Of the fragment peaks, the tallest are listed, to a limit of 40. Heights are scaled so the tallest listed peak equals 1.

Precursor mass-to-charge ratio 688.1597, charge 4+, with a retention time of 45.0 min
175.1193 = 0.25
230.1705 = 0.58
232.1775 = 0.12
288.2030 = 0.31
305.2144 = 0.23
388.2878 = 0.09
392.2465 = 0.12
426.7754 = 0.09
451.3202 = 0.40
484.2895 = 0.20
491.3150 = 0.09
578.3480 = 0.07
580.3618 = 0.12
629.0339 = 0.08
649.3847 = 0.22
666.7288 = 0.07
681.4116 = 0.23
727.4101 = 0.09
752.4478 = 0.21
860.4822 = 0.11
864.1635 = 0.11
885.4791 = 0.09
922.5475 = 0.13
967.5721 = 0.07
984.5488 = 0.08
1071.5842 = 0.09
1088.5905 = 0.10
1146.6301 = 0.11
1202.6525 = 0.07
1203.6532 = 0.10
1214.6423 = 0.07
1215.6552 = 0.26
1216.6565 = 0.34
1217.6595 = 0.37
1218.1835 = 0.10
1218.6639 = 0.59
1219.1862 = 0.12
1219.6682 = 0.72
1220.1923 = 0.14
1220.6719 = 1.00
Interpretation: (tmtpro)-K(tmtpro)DDAVK(tmtpro)EEGLATEK(tmtpro) (99%)
PTMs: a TMTpro tag on the N-terminus, a TMTpro tag on K1, a TMTpro tag on K6 and a TMTpro tag on K14 | Molecular formula: C96[13C]28H209N21[15N]8O38 | Calculated mass: 2748.6016 Da | Precursor error: +3.0 ppm | Backbone bonds with an ion: 8 of 13 | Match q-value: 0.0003
Fragment ions:
- 451.3202: y1
- 580.3618: y2
- 681.4116: y3
- 752.4478: y4
- 922.5475: y6
- 426.7754: b2(2+)
- 967.5721: b3
- 484.2895: b3(2+)
- 629.0339: b9(3+)
- 666.7288: b10(3+)
- 305.2144: cleaved tag

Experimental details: Source organism: Arabidopsis thaliana. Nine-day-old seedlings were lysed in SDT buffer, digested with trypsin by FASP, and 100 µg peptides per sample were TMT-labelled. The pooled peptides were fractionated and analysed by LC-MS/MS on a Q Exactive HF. Experimental condition: material: seedlings; medium: MS solid medium. Protease used: trypsin. Peptides were fragmented with HCD and the spectra were recorded on Q Exactive HF.